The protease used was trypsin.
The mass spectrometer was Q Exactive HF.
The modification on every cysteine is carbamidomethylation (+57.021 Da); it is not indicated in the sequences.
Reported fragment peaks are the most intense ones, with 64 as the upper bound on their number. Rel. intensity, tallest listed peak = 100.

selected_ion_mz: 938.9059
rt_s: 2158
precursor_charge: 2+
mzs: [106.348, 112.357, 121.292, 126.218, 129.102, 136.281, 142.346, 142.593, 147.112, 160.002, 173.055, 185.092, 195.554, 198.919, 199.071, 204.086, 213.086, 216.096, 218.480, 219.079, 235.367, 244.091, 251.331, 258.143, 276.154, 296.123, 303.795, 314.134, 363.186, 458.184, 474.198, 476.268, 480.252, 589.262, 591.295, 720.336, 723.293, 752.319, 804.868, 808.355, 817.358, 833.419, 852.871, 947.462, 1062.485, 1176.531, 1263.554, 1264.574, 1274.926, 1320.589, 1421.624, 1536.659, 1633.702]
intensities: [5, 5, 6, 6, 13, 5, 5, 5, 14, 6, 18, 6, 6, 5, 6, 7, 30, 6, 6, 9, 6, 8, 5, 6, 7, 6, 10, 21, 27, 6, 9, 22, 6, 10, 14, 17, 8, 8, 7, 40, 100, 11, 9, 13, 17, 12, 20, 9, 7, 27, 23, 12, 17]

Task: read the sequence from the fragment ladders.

Precursor neutral mass is 1875.797 Da (m/z 938.9059, charge state 2+).

Series: y; read from: C-terminus; start: water plus a proton (19.018):
y1 147.112: +128.094 = K
y2 276.154: +129.042 = E
y3 363.186: +87.032 = S
y4 476.268: +113.082 = L/I
y5 591.295: +115.027 = D
y6 720.336: +129.041 = E
y7 833.419: +113.083 = L/I
y8 947.462: +114.043 = N
y9 1062.485: +115.023 = D
y10 1176.531: +114.046 = N
y11 1263.554: +87.023 = S
y12 1320.589: +57.035 = G
y13 1421.624: +101.035 = T
y14 1536.659: +115.035 = D
y15 1633.702: +97.043 = P
What remains between the final y ion and the whole peptide (MH+)? 243.10 = a gap that may be D + K, or D + Q, or E + N, or G + W (this step gives no order)

b series | from N-terminus | start H+ (1.007):
b2 173.055: +172.048 = a gap that may be D + G (this step gives no order)
b3 244.091: +71.036 = A

Together the steps give {172.048}APDTGSNDNLEDLSEK, with each open stretch written as its mass. L = Leu or Ile.

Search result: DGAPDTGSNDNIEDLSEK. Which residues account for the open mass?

DG accounts for the 172.048 gap (calc. 172.048).
The whole peptide comes to 1875.797 Da, against 1875.797 measured.

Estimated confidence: firm, 99%
Identified fragments: 147.112 is y1 | 276.154 is y2 | 363.186 is y3 | 476.268 is y4 | 591.295 is y5 | 720.336 is y6 | 833.419 is y7 | 947.462 is y8 | 1062.485 is y9 | 1176.531 is y10 | 1263.554 is y11 | 1320.589 is y12 | 1421.624 is y13 | 1536.659 is y14 | 1633.702 is y15 | 817.358 is y15++ | 852.871 is y16++ | 173.055 is b2 | 244.091 is b3 | 129.102 is y1-H2O | 258.143 is y2-H2O | 808.355 is y15-H2O++ | 216.096 is a3 | 185.092 is internal-PD-CO | 213.086 is internal-PD | 296.123 is internal-PDT-H2O | 314.134 is internal-PDT | 458.184 is internal-PDTGS